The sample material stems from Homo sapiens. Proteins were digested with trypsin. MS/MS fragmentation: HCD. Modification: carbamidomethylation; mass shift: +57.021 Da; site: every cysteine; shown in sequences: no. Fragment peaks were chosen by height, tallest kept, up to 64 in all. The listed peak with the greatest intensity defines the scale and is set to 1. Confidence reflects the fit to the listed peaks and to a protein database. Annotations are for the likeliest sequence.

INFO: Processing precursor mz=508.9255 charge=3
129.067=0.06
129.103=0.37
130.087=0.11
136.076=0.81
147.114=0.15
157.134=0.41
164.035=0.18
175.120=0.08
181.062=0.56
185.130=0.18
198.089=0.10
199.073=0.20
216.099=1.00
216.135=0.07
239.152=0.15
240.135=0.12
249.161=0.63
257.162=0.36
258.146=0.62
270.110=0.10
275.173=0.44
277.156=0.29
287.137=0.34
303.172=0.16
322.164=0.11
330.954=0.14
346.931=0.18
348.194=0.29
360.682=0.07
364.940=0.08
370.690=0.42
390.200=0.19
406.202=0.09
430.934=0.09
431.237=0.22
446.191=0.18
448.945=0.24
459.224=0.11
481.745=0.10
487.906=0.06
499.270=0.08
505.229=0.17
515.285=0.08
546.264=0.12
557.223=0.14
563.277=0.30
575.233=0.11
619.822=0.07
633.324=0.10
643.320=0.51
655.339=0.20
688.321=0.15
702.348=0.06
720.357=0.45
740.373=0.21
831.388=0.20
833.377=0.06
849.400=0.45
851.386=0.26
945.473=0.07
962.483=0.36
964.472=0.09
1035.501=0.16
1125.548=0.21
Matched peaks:
y_1	147.114
y_2	275.173
y_3	390.200
y_4	505.229
y_5	633.324
y_6	720.357
y_6^2	360.682
y_7	849.400
y_8	962.483
y_8^2	481.745
y_9	1125.548
y_10^2	619.822
y_11^2	655.339
b_2	216.099
b_3	287.137
y_1-H2O	129.103
y_1-NH3	130.087
y_2-H2O	257.162
y_2-NH3	258.146
y_6-H2O	702.348
y_7-H2O	831.388
b_2-H2O	198.089
b_2-NH3	199.073
b_3-NH3	270.110
b_5-NH3	546.264
AI-CO internal	157.134
AI internal	185.130
SK internal	216.135
IY-CO internal	249.161
IY internal	277.156
AIY internal	348.194
YLE internal	406.202
SKDN(deam) internal	446.191
immonium Y	136.076
Ranked matches: {"SQAIYLESKDN(deam)QK": "98%"}
Precursor error: +5.2 ppm | Intensity explained: 65% | Bonds covered: 11 of 12 | From protein: Sin3 histone deacetylase corepressor complex component SDS3 (SUDS3, Q9H7L9) | Species: Homo sapiens | Measured neutral mass: 1523.755 Da